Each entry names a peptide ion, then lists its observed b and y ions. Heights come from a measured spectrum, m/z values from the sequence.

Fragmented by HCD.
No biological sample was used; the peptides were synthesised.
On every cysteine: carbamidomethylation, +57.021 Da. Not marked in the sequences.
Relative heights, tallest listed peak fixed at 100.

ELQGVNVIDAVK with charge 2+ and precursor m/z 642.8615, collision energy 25
147.113(11) y_1
243.134(11) b_2
246.181(4) y_2
317.218(7) y_3
371.193(10) b_3
379.724(1) y_7(2+)
428.214(5) b_4
429.258(1) y_8(2+)
432.245(17) y_4
521.798(44) y_10(2+)
527.282(5) b_5
545.329(23) y_5
578.340(5) y_11(2+)
641.325(1) b_6
644.398(14) y_6
740.394(3) b_7
758.441(87) y_7
853.478(1) b_8
857.509(16) y_8
914.531(100) y_9
1039.542(1) b_10
1042.589(26) y_10
1138.610(1) b_11

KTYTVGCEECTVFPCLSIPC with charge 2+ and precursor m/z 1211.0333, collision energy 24
179.048(4) y_1
276.101(100) y_2
389.185(6) y_3
593.329(2) b_5
810.381(1) b_7
846.385(17) y_7
916.886(2) b_15(2+)
939.424(1) b_8
973.428(8) b_16(2+)
993.453(9) y_8
1016.944(7) b_17(2+)
1068.467(2) b_9
1073.486(10) b_18(2+)
1193.569(1) y_10
1329.545(1) b_11
1428.613(16) b_12
1575.682(26) b_13
1945.849(1) b_16

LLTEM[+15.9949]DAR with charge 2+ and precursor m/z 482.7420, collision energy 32
175.119(7) y_1
227.175(26) b_2
246.156(46) y_2
254.613(1) y_4(2+)
319.134(2) y_5(2+)
328.223(3) b_3
361.183(6) y_3
369.658(9) y_6(2+)
426.200(4) y_7(2+)
508.218(19) y_4
637.261(22) y_5
738.309(100) y_6
851.393(16) y_7

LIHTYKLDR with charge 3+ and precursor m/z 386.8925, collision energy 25
175.119(13) y_1
202.119(3) y_3(2+)
227.175(6) b_2
266.166(2) y_4(2+)
290.146(8) y_2
347.698(2) y_5(2+)
364.234(4) b_3
378.724(2) b_6(2+)
398.222(13) y_6(2+)
403.230(19) y_3
435.266(1) b_7(2+)
465.282(2) b_4
466.751(100) y_7(2+)
492.779(1) b_8(2+)
523.293(32) y_8(2+)
531.325(8) y_4
628.345(1) b_5
694.388(14) y_5
756.440(1) b_6
795.436(20) y_6
932.495(1) y_7